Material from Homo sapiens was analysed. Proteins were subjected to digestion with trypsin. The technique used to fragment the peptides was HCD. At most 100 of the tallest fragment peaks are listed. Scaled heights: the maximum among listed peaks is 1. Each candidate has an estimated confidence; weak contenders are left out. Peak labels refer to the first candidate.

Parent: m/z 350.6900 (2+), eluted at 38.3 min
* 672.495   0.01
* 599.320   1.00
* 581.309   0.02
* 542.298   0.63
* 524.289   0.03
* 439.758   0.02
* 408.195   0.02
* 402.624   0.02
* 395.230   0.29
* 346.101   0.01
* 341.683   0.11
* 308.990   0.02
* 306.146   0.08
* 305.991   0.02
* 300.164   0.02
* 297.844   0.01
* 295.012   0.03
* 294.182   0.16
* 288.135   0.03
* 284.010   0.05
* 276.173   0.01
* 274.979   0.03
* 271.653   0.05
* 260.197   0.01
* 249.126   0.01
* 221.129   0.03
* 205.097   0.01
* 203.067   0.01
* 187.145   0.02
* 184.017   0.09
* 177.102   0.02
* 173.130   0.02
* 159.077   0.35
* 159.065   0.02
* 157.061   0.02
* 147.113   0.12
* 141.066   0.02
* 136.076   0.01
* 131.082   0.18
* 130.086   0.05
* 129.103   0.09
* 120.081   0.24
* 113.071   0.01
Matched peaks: 147.11 (y1 +K); 294.18 (y2 +F); 395.23 (y3 +T); 542.30 (y4 +F); 271.65 (y4^2); 599.32 (y5 +G); 300.16 (y5^2); 159.08 (b2 +TG); 306.15 (b3 +F); 129.10 (y1-H2O); 130.09 (y1-NH3); 276.17 (y2-H2O); 524.29 (y4-H2O); 581.31 (y5-H2O); 141.07 (b2-H2O); 288.14 (b3-H2O); 131.08 (a2); 341.68 (p-H2O^2); 177.10 (internal GF-CO); 205.10 (internal GF); 221.13 (internal FT-CO); 249.13 (internal FT); 120.08 (imm(F))
Peptide: TGFTFK
Reliability: 90%
PTMs: none | Molecular formula: C34H49N7O9 | Theoretical neutral mass: 699.3592 Da | Error: +8.9 ppm | Share of listed intensity explained: 89% | Organism: Homo sapiens | Neutral mass: 699.365 Da